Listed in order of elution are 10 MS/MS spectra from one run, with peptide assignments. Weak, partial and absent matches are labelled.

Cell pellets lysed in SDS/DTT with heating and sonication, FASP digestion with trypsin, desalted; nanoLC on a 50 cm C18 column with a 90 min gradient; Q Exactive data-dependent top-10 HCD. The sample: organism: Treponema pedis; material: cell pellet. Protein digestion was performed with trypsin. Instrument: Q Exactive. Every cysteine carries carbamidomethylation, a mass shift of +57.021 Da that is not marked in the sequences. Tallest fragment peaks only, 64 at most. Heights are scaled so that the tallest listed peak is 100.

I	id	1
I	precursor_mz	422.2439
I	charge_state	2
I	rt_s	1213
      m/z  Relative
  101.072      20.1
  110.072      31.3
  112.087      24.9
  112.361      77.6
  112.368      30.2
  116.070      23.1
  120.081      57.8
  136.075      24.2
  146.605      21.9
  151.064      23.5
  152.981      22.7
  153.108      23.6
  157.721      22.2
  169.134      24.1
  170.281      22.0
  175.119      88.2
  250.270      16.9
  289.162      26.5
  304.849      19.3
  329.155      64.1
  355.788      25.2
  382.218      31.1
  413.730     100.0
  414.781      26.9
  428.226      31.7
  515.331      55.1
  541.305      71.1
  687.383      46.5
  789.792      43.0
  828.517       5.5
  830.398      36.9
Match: RGDVIQR - 85%
Peaks accounted for: {"101.072": "Q immonium", "112.087": "R-NH3 immonium", "175.119": "y1", "329.155": "b3", "413.730": "precursor-NH3++", "428.226": "b4", "515.331": "y4", "541.305": "b5", "687.383": "y6"}

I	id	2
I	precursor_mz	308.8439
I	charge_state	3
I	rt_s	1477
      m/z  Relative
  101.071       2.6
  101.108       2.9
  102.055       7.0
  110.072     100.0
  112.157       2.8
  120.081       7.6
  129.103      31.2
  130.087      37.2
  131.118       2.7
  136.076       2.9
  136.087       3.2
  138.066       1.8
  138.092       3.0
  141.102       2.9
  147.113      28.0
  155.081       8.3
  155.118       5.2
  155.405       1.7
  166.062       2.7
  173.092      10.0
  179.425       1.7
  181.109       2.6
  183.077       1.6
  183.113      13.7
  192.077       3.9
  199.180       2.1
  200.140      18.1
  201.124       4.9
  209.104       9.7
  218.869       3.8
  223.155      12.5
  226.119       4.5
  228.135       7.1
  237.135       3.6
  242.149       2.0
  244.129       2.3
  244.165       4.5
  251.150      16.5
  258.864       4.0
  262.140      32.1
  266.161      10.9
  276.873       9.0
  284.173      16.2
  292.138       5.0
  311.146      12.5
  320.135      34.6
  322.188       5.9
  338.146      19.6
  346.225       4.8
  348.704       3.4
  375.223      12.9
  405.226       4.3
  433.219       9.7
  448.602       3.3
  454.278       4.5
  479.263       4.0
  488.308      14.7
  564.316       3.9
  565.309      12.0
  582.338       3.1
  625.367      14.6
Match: VEAHLIDK - 85%; or IADHLIDK - 10%
Peaks accounted for for the first candidate: {"101.108": "K immonium", "102.055": "E immonium", "110.072": "H immonium", "129.103": "y1-H2O", "130.087": "y1-NH3", "147.113": "y1", "181.109": "AH-CO internal", "201.124": "a2", "209.104": "AH internal", "223.155": "HL-CO internal", "244.129": "y2-H2O", "251.150": "HL internal", "262.140": "y2", "320.135": "EAH-H2O internal", "322.188": "AHL internal", "338.146": "EAH internal", "348.704": "y6++", "375.223": "y3", "479.263": "HLID internal", "488.308": "y4", "625.367": "y5"}

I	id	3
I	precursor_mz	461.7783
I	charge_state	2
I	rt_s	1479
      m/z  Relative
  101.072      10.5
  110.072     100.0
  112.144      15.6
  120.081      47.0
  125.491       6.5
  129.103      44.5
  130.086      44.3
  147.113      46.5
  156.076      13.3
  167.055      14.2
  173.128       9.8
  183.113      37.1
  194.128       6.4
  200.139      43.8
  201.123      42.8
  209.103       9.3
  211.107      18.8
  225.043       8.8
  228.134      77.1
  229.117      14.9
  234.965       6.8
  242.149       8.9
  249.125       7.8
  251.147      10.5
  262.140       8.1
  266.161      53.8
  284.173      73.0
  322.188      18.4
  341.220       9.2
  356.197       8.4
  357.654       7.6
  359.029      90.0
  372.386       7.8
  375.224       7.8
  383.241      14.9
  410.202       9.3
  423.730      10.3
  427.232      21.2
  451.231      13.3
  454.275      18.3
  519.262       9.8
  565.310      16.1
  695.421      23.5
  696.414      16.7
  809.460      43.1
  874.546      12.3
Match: INLQAVHK - 99%
Peaks accounted for: {"101.072": "Q immonium", "110.072": "H immonium", "129.103": "y1-H2O", "130.086": "y1-NH3", "147.113": "y1", "200.139": "a2", "211.107": "b2-NH3", "228.134": "b2", "242.149": "LQ internal", "266.161": "y2-H2O", "284.173": "y2", "341.220": "b3", "383.241": "y3", "427.232": "NLQA internal", "454.275": "y4", "565.310": "y5-NH3", "695.421": "y6", "809.460": "y7"}

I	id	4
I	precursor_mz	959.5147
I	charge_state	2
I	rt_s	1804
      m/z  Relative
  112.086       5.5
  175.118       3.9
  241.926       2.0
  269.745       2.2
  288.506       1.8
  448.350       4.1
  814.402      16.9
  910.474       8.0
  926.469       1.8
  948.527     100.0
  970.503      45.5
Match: no confident match

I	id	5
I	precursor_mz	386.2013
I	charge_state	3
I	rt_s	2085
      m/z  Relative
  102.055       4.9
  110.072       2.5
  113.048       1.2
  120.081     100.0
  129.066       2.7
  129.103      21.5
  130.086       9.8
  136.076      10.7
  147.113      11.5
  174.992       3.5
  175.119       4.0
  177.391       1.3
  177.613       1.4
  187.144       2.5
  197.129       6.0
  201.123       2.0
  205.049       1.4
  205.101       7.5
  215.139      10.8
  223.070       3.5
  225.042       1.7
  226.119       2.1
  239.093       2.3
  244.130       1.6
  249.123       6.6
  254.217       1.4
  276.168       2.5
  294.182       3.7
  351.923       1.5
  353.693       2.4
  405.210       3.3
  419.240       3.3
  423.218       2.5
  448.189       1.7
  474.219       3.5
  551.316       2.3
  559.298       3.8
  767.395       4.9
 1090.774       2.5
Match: FEITDKEFK - 85%
Peaks accounted for: {"102.055": "E immonium", "120.081": "F immonium", "129.103": "y1-H2O", "130.086": "y1-NH3", "147.113": "y1", "187.144": "IT-CO internal", "197.129": "IT-H2O internal", "215.139": "IT internal", "244.130": "DK internal", "249.123": "a2", "276.168": "y4++", "294.182": "y2", "405.210": "y3-H2O", "423.218": "y3", "474.219": "TDKE internal", "551.316": "y4", "767.395": "y6"}

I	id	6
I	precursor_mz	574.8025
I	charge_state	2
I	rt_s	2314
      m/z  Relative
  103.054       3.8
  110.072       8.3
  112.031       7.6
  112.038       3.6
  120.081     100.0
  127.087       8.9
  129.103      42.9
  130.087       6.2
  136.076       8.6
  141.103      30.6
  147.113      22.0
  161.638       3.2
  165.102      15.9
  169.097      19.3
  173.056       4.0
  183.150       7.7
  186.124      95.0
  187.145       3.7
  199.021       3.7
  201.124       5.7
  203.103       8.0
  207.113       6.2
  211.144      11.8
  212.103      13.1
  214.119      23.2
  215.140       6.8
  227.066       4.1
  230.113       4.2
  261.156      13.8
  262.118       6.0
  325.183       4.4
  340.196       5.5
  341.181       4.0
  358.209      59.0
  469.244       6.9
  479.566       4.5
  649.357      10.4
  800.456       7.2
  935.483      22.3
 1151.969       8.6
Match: NVSFTLEPNK - 75%
Peaks accounted for: {"120.081": "F immonium", "129.103": "y1-H2O", "130.087": "y1-NH3", "147.113": "y1", "186.124": "a2", "187.145": "TL-CO internal", "212.103": "PN internal", "214.119": "b2", "215.140": "TL internal", "261.156": "y2", "340.196": "y3-H2O", "341.181": "y3-NH3", "358.209": "y3", "469.244": "y4-H2O", "935.483": "y8"}

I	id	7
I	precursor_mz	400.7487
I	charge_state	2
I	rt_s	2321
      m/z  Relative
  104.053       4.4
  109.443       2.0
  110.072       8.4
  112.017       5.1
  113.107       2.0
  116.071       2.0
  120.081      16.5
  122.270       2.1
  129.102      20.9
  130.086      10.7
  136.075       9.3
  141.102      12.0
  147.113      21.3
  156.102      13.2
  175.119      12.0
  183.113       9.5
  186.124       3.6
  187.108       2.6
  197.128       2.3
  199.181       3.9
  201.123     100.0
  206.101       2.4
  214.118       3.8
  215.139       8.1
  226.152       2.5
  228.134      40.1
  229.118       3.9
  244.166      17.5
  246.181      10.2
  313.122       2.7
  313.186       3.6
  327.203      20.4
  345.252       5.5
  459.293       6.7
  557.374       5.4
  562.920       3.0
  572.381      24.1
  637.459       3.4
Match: DIINVVK - 90%
Peaks accounted for: {"129.102": "y1-H2O", "130.086": "y1-NH3", "147.113": "y1", "186.124": "NV-CO internal", "201.123": "a2", "214.118": "NV internal", "228.134": "IN internal", "229.118": "b2", "246.181": "y2", "313.186": "NVV internal", "327.203": "INV internal", "345.252": "y3", "459.293": "y4", "572.381": "y5"}

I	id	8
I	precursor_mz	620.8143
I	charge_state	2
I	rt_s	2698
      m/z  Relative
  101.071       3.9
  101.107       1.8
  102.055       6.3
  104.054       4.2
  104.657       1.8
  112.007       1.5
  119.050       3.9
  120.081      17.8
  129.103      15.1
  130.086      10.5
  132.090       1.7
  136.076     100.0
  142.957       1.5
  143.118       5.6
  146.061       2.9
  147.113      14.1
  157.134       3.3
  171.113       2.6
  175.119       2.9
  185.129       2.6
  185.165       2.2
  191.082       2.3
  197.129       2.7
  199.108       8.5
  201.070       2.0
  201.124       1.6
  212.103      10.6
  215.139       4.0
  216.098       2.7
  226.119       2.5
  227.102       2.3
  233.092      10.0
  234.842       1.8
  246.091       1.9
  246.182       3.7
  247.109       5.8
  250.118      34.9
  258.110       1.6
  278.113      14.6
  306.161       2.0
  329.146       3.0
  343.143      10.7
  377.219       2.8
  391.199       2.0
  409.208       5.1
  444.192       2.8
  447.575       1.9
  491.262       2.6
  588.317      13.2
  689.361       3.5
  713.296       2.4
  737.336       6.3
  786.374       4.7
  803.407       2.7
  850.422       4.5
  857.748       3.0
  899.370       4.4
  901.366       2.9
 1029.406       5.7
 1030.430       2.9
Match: NYILAEQFDK - 55%
Peaks accounted for: {"101.071": "Q immonium", "101.107": "K immonium", "102.055": "E immonium", "120.081": "F immonium", "129.103": "y1-H2O", "130.086": "y1-NH3", "136.076": "Y immonium", "147.113": "y1", "157.134": "LA-CO internal", "185.129": "LA internal", "250.118": "a2", "258.110": "EQ internal", "278.113": "b2", "329.146": "AEQ internal", "391.199": "b3", "409.208": "y3", "737.336": "y6", "850.422": "y7"}

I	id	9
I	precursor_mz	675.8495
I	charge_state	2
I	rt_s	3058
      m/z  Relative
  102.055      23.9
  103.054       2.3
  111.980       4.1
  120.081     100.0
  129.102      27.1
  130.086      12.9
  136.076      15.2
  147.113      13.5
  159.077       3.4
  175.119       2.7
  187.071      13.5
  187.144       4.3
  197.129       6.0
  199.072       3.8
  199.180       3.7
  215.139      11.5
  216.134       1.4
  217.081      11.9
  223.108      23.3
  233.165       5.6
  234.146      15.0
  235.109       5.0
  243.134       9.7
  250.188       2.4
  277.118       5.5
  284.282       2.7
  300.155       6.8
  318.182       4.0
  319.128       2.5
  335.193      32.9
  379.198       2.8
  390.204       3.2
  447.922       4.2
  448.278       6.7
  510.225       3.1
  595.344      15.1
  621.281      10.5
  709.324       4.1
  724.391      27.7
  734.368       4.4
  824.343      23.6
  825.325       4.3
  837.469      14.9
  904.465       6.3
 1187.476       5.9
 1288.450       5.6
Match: GEIFGLIGESGSGK - 85%
Peaks accounted for: {"102.055": "E immonium", "120.081": "F immonium", "129.102": "y1-H2O", "130.086": "y1-NH3", "147.113": "y1", "159.077": "a2", "187.071": "b2", "300.155": "b3", "318.182": "IFG internal", "390.204": "EIF internal", "621.281": "y7", "734.368": "y8", "904.465": "y10"}
Probably mixed in: KSYGSGEDFSELEFITSK (3+, m/z 675.32): b2 216.134, y2 234.146, y3 335.193, b3 379.198, y4 448.278, y5 595.344, y6 724.391, b8 824.343, y7 837.469, b11 1187.476

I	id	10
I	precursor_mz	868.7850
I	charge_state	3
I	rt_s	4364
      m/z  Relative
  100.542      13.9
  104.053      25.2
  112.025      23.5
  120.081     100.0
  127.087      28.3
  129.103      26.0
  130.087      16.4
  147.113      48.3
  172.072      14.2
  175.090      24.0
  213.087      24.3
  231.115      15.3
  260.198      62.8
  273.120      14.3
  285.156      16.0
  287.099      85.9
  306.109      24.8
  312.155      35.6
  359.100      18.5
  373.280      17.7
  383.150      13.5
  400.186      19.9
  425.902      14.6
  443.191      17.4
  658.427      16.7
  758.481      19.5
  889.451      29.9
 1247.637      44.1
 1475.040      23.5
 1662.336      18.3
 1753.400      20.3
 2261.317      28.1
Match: unassigned